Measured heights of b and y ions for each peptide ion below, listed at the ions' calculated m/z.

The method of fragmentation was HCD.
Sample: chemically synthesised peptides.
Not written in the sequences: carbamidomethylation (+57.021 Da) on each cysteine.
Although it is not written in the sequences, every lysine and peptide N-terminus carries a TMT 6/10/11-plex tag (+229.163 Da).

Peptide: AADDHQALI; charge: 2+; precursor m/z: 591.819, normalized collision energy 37
1. 132.102   1 "y1+"
2. 245.186   2 "y2+"
3. 301.207   2 "b1+"
4. 370.182   36 "b5++"
5. 372.244   1 "b2+"
6. 434.212   100 "b6++"
7. 469.730   49 "b7++"
8. 487.271   15 "b3+"
9. 526.272   3 "b8++"
10. 602.298   51 "b4+"
11. 739.357   27 "b5+"
12. 867.416   1 "b6+"

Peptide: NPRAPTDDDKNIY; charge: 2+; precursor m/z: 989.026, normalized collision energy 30
1. 344.213   31 "b1+"
2. 491.269   3 "b7++"
3. 597.367   20 "b3+"
4. 606.296   7 "b9++"
5. 606.801   3 "y8++"
6. 668.404   18 "b4+"
7. 765.457   4 "b5+"
8. 766.466   100 "y4+"
9. 784.925   23 "b10++"
10. 817.423   31 "y12++"
11. 841.947   80 "b11++"
12. 881.493   57 "y5+"
13. 898.489   71 "b12++"
14. 981.531   83 "b7+"
15. 996.520   64 "y6+"
16. 1096.558   43 "b8+"
17. 1211.585   51 "b9+"
18. 1212.595   19 "y8+"
19. 1309.647   8 "y9+"
20. 1380.684   6 "y10+"

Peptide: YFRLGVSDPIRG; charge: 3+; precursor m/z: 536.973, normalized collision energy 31
1. 348.705   3 "b3++"
2. 393.234   1 "b1+"
3. 442.277   53 "y4+"
4. 526.808   2 "b7++"
5. 540.302   2 "b2+"
6. 557.304   2 "y5+"
7. 584.322   100 "b8++"
8. 632.848   5 "b9++"
9. 644.336   6 "y6+"
10. 689.390   5 "b10++"
11. 743.405   1 "y7+"
12. 800.426   3 "y8+"
13. 913.510   2 "y9+"

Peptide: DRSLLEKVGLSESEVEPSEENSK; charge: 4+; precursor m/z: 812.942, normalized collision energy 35
1. 232.158   1 "y2++"
2. 251.153   3 "b2++"
3. 289.179   1 "y3++"
4. 294.669   2 "b3++"
5. 345.197   13 "b1+"
6. 351.211   1 "b4++"
7. 376.276   63 "y1+"
8. 407.753   2 "b5++"
9. 434.271   3 "b7+++"
10. 461.738   1 "y6++"
11. 463.308   76 "y2+"
12. 467.294   3 "b8+++"
13. 472.274   5 "b6++"
14. 486.301   5 "b9+++"
15. 510.264   52 "y7++"
16. 523.996   6 "b10+++"
17. 553.006   8 "b11+++"
18. 577.351   68 "y3+"
19. 588.330   3 "b3+"
20. 596.021   25 "b12+++"
21. 625.031   33 "b13+++"
22. 650.903   11 "b7++"
23. 668.046   100 "b14+++"
24. 700.437   12 "b8++"
25. 701.068   27 "b15+++"
26. 701.414   25 "b4+"
27. 706.393   42 "y4+"
28. 728.948   11 "b9++"
29. 744.083   44 "b16+++"
30. 776.433   3 "b17+++"
31. 785.490   11 "b10++"
32. 805.444   1 "b18+++"
33. 814.498   2 "b5+"
34. 829.006   6 "b11++"
35. 835.436   18 "y5+"
36. 848.458   1 "b19+++"
37. 891.473   1 "b20+++"
38. 893.527   19 "b12++"
39. 922.468   25 "y6+"
40. 937.043   15 "b13++"
41. 943.541   7 "b6+"
42. 1001.565   75 "b14++"
43. 1019.521   46 "y7+"
44. 1051.099   18 "b15++"
45. 1115.620   31 "b16++"
46. 1148.563   4 "y8+"

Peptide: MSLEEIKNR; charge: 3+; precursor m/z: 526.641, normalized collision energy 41
1. 175.119   90 "y1+"
2. 289.162   18 "y2+"
3. 323.714   7 "y3++"
4. 361.211   50 "b1+"
5. 380.256   53 "y4++"
6. 444.777   38 "y5++"
7. 448.243   98 "b2+"
8. 509.298   8 "y6++"
9. 561.327   74 "b3+"
10. 565.840   13 "y7++"
11. 609.356   49 "y8++"
12. 645.381   19 "b7++"
13. 646.420   15 "y3+"
14. 690.369   100 "b4+"
15. 759.504   12 "y4+"
16. 819.412   100 "b5+"
17. 888.546   13 "y5+"
18. 932.496   23 "b6+"
19. 1017.589   18 "y6+"
20. 1130.673   8 "y7+"
21. 1217.705   20 "y8+"

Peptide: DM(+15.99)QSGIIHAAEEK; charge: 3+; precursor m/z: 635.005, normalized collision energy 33
1. 345.197   15 "b1+"
2. 376.276   45 "y1+"
3. 457.251   51 "y6++"
4. 492.233   4 "b2+"
5. 505.318   37 "y2+"
6. 513.793   5 "y7++"
7. 564.289   27 "b8++"
8. 598.845   2 "y9++"
9. 599.808   12 "b9++"
10. 620.291   5 "b3+"
11. 634.361   50 "y3+"
12. 642.361   1 "y10++"
13. 699.848   2 "b11++"
14. 705.398   100 "y4+"
15. 706.391   28 "y11++"
16. 764.345   42 "b5+"
17. 776.435   96 "y5+"
18. 877.429   55 "b6+"
19. 913.494   27 "y6+"
20. 990.513   39 "b7+"
21. 1026.578   4 "y7+"

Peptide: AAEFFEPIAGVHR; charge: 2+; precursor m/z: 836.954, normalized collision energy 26
1. 175.119   85 "y1+"
2. 301.207   53 "b1+"
3. 312.178   15 "y2+"
4. 372.244   44 "b2+"
5. 468.268   8 "y4+"
6. 501.287   75 "b3+"
7. 539.305   12 "y5+"
8. 648.355   44 "b4+"
9. 749.442   100 "y7+"
10. 749.898   8 "b12++"
11. 795.424   31 "b5+"
12. 878.484   25 "y8+"
13. 924.466   75 "b6+"
14. 1025.553   20 "y9+"
15. 1172.621   31 "y10+"
16. 1301.664   10 "y11+"
17. 1361.730   8 "b11+"
18. 1372.701   16 "y12+"
19. 1498.789   6 "b12+"

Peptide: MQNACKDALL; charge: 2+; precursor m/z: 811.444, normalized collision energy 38
1. 361.211   31 "b1+"
2. 489.269   18 "b2+"
3. 596.323   5 "b6++"
4. 603.312   18 "b3+"
5. 653.836   100 "b7++"
6. 689.355   41 "b8++"
7. 745.897   21 "b9++"
8. 788.508   6 "y5+"
9. 834.380   6 "b5+"
10. 948.539   7 "y6+"
11. 1019.576   9 "y7+"
12. 1261.677   8 "y9+"

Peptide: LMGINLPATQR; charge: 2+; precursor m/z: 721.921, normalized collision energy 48
1. 175.119   79 "y1+"
2. 303.178   12 "y2+"
3. 343.254   92 "b1+"
4. 404.225   7 "y3+"
5. 474.295   43 "b2+"
6. 531.316   100 "b3+"
7. 572.315   30 "y5+"
8. 644.400   46 "b4+"
9. 685.399   8 "y6+"
10. 758.443   72 "b5+"
11. 799.442   6 "y7+"
12. 871.527   13 "b6+"
13. 912.526   2 "y8+"
14. 969.548   5 "y9+"
15. 1100.588   5 "y10+"

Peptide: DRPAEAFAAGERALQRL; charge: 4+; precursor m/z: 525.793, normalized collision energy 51
1. 132.102   12 "y1+"
2. 251.153   23 "b2++"
3. 288.203   12 "y2+"
4. 299.679   2 "b3++"
5. 335.198   12 "b4++"
6. 345.197   53 "b1+"
7. 378.746   6 "y6++"
8. 399.719   86 "b5++"
9. 416.262   53 "y3+"
10. 435.238   89 "b6++"
11. 500.930   23 "b12+++"
12. 501.607   8 "y14+++"
13. 507.296   5 "y9++"
14. 508.772   100 "b7++"
15. 524.609   5 "b13+++"
16. 529.346   24 "y4+"
17. 542.815   11 "y10++"
18. 544.290   74 "b8++"
19. 579.809   26 "b9++"
20. 600.383   32 "y5+"
21. 604.990   5 "b15+++"
22. 608.320   23 "b10++"
23. 616.349   6 "y11++"
24. 651.867   5 "y12++"
25. 669.388   5 "b4+"
26. 672.841   14 "b11++"
27. 716.389   5 "y13++"
28. 751.907   5 "y14++"
29. 798.431   15 "b5+"
30. 800.434   6 "y15++"
31. 869.468   17 "b6+"
32. 1016.536   11 "b7+"
33. 1087.573   5 "b8+"
34. 1215.632   3 "b10+"

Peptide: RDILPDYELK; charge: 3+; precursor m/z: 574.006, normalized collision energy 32
1. 251.153   12 "b2++"
2. 307.695   4 "b3++"
3. 364.237   15 "b4++"
4. 376.276   23 "y1+"
5. 412.763   4 "b5++"
6. 470.277   100 "b6++"
7. 489.360   31 "y2+"
8. 497.276   12 "y6++"
9. 551.808   8 "b7++"
10. 616.330   27 "b8++"
11. 618.402   19 "y3+"
12. 672.872   8 "b9++"
13. 727.466   12 "b4+"
14. 781.466   42 "y4+"
15. 896.493   8 "y5+"
16. 939.546   8 "b6+"
17. 993.545   12 "y6+"

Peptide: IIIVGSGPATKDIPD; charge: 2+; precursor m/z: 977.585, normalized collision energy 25
1. 231.098   2 "y2+"
2. 343.254   11 "b1+"
3. 456.338   12 "b2+"
4. 569.422   16 "b3+"
5. 668.491   17 "b4+"
6. 725.512   5 "b5+"
7. 748.484   5 "b11++"
8. 805.998   44 "b12++"
9. 812.544   6 "b6+"
10. 816.466   2 "y5+"
11. 862.540   100 "b13++"
12. 869.566   5 "b7+"
13. 911.066   4 "b14++"
14. 917.514   1 "y6+"
15. 1085.604   4 "y8+"
16. 1142.625   4 "y9+"
17. 1229.657   3 "y10+"
18. 1286.679   11 "y11+"
19. 1385.747   6 "y12+"
20. 1498.831   3 "y13+"
21. 1611.916   2 "y14+"

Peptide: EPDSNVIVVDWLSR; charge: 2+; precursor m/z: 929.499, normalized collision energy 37
1. 175.119   21 "y1+"
2. 262.151   6 "y2+"
3. 359.213   87 "b1+"
4. 375.235   4 "y3+"
5. 456.266   3 "b2+"
6. 561.314   100 "y4+"
7. 571.292   33 "b3+"
8. 676.341   7 "y5+"
9. 772.367   20 "b5+"
10. 775.410   6 "y6+"
11. 871.436   23 "b6+"
12. 874.478   8 "y7+"
13. 984.520   15 "b7+"
14. 987.562   9 "y8+"
15. 1083.588   8 "b8+"
16. 1086.631   4 "y9+"
17. 1182.657   3 "b9+"
18. 1200.674   3 "y10+"
19. 1287.706   18 "y11+"
20. 1297.684   13 "b10+"
21. 1402.733   2 "y12+"
22. 1483.763   2 "b11+"
23. 1499.785   25 "y13+"
24. 1683.879   2 "b13+"